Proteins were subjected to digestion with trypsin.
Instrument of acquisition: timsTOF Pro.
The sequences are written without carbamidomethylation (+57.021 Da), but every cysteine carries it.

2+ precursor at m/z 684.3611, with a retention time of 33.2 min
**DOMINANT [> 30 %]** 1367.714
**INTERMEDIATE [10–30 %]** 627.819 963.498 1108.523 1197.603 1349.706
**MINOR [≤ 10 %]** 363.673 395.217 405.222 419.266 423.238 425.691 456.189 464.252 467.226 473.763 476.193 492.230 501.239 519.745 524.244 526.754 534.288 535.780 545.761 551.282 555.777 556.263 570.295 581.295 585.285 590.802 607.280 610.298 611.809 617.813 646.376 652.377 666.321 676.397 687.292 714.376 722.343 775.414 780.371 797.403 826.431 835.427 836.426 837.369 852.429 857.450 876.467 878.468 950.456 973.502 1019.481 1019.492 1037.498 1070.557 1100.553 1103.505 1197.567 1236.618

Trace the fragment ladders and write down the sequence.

Precursor at m/z 684.3611 and 2+, hence neutral mass 1366.708 Da.

Series: y; read from: C-terminus; start: water plus a proton (19.018):
y? 646.376: +627.358 = a stretch of undetermined residues
y? 775.414: +129.038 = E
y? 876.467: +101.053 = T
y? 963.498: +87.031 = S
y? 1100.553: +137.055 = H
y? 1197.603: +97.050 = P
What is left from the last y ion to MH+: 170.11 = a gap (could be A + V, or G + L/I, in either order)

Series: b; read from: N-terminus; start: a proton (1.007):
b? 405.222: +404.215 = a stretch of undetermined residues
b? 722.343: +317.121 = a gap (could be M + W, in either order)
b? 835.427: +113.084 = L/I
b? 950.456: +115.029 = D
b? 1037.498: +87.042 = S
b? 1108.523: +71.025 = A
From: last b ion; to: whole peptide (MH+ - H2O); difference: 241.18 = a gap (could be K + L/I, in either order)

Sequence with mass gaps: {170.11}PHSTELDSA{241.18}. Each L may be isoleucine.

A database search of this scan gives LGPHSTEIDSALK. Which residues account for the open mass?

The gap of 170.11 is LG, calculated 170.106.
The gap of 241.18 is LK, calculated 241.179.
Peptide mass: 1366.709 Da (calculated).

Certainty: 99%
Interpreted peaks: 646.376 y6 | 775.414 y7 | 876.467 y8 | 963.498 y9 | 1100.553 y10 | 1197.603 y11 | 627.819 y12^2 | 405.222 b4 | 722.343 b7 | 835.427 b8 | 950.456 b9 | 1037.498 b10 | 1108.523 b11 | 1236.618 y12-H2O | 1019.481 b10-H2O | 545.761 b11-H2O^2 | 1367.714 prec